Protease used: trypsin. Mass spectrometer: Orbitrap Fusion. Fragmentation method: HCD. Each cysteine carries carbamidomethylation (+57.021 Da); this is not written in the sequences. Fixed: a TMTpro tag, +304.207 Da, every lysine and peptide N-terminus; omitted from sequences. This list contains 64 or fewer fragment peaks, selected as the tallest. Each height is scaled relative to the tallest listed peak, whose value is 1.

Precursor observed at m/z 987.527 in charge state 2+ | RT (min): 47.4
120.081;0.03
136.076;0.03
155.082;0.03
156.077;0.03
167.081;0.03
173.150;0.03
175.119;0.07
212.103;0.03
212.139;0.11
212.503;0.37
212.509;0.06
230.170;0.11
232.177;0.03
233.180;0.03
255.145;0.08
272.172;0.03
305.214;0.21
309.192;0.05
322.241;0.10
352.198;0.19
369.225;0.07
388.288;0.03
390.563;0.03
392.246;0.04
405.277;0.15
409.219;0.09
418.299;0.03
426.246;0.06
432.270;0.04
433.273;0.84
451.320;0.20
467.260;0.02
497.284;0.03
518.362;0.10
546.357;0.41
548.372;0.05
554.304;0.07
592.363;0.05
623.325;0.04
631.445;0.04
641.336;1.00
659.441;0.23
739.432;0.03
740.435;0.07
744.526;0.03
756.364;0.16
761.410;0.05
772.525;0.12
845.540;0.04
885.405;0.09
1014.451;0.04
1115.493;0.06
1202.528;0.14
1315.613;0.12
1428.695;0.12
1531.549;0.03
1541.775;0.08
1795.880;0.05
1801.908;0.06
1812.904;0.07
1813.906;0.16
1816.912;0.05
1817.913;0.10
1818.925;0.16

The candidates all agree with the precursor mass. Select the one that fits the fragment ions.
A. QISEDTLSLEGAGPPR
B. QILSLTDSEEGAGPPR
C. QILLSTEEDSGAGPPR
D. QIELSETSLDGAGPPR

C

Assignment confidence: almost certain
Peak assignments: y1 175.119, y2 272.172, y3 369.225, y4 426.246, y5 497.284, y6 554.304, y7 641.336, y8 756.364, y9 885.405, y10 1014.451, y11 1115.493, y12 1202.528, y13 1315.613, y14 1428.695, y15 1541.775, b1 433.273, b2 546.357, b3 659.441, b4 772.525, y2-NH3 255.145, y3-NH3 352.198, y4-NH3 409.219, y7-H2O 623.325, a1 405.277, a2 518.362, a3 631.445, a4 744.526, GP internal 155.082, tag ion 305.214